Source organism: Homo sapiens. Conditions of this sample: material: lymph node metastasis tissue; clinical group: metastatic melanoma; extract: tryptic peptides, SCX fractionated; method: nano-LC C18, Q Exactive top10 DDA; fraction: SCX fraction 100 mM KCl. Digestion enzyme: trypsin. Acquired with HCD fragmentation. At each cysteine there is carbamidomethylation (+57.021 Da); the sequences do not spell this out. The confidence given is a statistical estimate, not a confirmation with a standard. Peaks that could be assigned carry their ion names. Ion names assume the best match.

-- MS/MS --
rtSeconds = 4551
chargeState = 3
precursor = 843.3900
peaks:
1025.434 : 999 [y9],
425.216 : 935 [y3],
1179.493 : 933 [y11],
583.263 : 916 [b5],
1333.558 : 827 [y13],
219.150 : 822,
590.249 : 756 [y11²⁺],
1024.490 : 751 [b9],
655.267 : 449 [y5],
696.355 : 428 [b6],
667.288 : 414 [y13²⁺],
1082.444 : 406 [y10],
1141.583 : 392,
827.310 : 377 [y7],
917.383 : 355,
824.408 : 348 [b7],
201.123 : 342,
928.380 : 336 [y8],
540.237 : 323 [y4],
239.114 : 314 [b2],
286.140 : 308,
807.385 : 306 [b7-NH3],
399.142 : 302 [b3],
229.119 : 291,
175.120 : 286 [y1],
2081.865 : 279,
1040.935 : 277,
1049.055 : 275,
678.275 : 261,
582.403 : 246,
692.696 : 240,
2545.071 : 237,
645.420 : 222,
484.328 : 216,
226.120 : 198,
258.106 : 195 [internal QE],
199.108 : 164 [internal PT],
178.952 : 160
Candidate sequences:
1. THCLALQEALGPGPGPTGDDDYSR selected as M+1 (highly likely)
Modifications: only the fixed ones
Elemental formula: C106H163N31O39S
Theoretical neutral mass: 2526.1445 Da
Backbone bonds with an ion: 16 of 23
From protein: Probable thioesterase PNKD (PNKD, Q8N490)
Position in protein: 345-368
Organism: Homo sapiens
Observed mass: 2527.148 Da (M+1 peak)